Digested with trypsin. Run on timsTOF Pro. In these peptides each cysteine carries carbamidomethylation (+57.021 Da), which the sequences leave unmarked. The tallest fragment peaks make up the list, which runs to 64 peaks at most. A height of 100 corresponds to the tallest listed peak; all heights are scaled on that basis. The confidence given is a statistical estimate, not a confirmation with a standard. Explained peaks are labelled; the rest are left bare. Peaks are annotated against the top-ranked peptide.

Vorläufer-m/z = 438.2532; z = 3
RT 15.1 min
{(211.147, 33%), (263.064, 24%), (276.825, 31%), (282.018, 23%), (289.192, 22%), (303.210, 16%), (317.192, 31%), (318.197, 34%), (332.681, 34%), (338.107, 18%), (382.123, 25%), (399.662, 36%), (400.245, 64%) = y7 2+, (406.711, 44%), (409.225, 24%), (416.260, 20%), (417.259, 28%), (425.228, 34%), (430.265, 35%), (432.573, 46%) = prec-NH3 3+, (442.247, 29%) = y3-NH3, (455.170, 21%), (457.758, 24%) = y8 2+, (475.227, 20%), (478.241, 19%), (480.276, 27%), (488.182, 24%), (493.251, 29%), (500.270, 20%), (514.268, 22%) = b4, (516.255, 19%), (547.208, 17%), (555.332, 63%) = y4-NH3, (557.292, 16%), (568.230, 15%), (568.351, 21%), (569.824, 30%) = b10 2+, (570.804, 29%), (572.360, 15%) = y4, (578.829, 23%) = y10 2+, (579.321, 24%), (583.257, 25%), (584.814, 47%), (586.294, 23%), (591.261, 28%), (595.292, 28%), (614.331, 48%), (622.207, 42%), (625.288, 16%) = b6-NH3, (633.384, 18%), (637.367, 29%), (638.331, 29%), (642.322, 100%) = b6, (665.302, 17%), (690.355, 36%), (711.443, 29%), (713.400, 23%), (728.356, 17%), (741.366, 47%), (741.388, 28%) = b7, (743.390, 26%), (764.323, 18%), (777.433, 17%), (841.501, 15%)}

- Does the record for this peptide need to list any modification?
  Modifications to report: none.

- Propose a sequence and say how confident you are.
  RLEDAGVIQRR
Match probability: 0.98
Other contenders: -